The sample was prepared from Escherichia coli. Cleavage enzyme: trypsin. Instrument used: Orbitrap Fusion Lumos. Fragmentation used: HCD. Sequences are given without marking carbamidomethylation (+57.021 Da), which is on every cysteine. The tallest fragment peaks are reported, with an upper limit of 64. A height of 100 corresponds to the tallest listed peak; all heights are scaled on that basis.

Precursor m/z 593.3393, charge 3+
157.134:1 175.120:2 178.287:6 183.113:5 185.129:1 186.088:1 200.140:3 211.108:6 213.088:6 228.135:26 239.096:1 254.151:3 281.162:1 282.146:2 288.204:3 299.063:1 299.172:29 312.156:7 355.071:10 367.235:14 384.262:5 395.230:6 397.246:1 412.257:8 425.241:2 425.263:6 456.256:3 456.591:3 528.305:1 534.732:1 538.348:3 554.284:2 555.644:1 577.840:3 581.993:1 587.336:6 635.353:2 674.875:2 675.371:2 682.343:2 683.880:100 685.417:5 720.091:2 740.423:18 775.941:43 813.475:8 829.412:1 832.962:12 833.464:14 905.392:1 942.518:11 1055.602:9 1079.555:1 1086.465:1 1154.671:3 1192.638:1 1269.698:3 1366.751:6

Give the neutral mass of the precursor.
In daltons, 1776.996, from (m/z − 1.00728) × 3.

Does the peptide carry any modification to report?
No, nothing to report.

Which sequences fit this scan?
* LNALPDVLEQFIHLR 99%

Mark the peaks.
175.120 [y1], 288.204 [y2], 425.263 [y3], 538.348 [y4], 685.417 [y5], 813.475 [y6], 942.518 [y7], 1055.602 [y8], 528.305 [y8^2+], 1154.671 [y9], 577.840 [y9^2+], 1269.698 [y10], 635.353 [y10^2+], 1366.751 [y11], 683.880 [y11^2+], 740.423 [y12^2+], 775.941 [y13^2+], 832.962 [y14^2+], 555.644 [y14^3+], 228.135 [b2], 299.172 [b3], 412.257 [b4], 674.875 [y11-H2O^2+], 675.371 [y11-NH3^2+], 211.108 [b2-NH3], 281.162 [b3-H2O], 282.146 [b3-NH3], 395.230 [b4-NH3], 200.140 [a2], 384.262 [a4], 587.336 [prec-H2O^3+], 157.134 [int. AL-CO], 185.129 [int. AL], 186.088 [int. NA], 213.088 [int. PD], 312.156 [int. PDV], 425.241 [int. LPDV], 554.284 [int. PDVLE], 682.343 [int. PDVLEQ], 833.464 [y14^2+ iso1]